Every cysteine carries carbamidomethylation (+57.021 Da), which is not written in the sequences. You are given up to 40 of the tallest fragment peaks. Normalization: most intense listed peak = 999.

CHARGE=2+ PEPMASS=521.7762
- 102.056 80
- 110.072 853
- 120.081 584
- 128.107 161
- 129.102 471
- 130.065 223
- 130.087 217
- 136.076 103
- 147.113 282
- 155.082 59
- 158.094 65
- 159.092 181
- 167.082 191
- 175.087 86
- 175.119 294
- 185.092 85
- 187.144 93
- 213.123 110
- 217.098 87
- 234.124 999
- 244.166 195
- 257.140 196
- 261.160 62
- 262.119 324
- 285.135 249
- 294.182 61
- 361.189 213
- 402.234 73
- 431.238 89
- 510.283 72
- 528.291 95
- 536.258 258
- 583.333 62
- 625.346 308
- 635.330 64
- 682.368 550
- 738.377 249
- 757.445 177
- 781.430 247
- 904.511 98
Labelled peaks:
y1	147.113
y2	294.182
y3	431.238
y4	528.291
y5	625.346
y6	682.368
y7	781.430
b2	262.119
b3	361.189
y1-H2O	129.102
y1-NH3	130.087
y4-H2O	510.283
a2	234.124
int. GP	155.082
int. HF-CO	257.140
int. HF	285.135
H immonium	110.072
F immonium	120.081
Rank 1: NFVGPPHFK
Posterior probability: 0.99
Modified residues: none
Precursor error: -1.7 ppm
Matched intensity: 66%
Cleavages seen: 7 of 8
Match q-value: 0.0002
Protein: Cytoplasmic FMR1-interacting protein 2 (CYFIP2, Q96F07)
Residues whose order the peaks leave open: N1-F2

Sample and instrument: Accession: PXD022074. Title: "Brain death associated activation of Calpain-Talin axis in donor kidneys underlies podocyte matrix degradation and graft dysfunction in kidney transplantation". Taxonomy: Homo sapiens. The study asks whether proteolytic degradation of podocyte cytoskeletal proteins in kidneys donated after brain death relates to post-transplant graft dysfunction. Pooled donor kidney biopsies from suboptimal and good outcome groups were separated by SDS-PAGE, and gel lanes were cut into slices for protein topography and migration analysis (PROTOMAP). Each pool was run in two aliquot lanes. Sample conditions: run type: fraction series; material: kidney cortex biopsy, pooled; fraction: gel slice 06. Cleaved with trypsin. Measured on Q Exactive HF.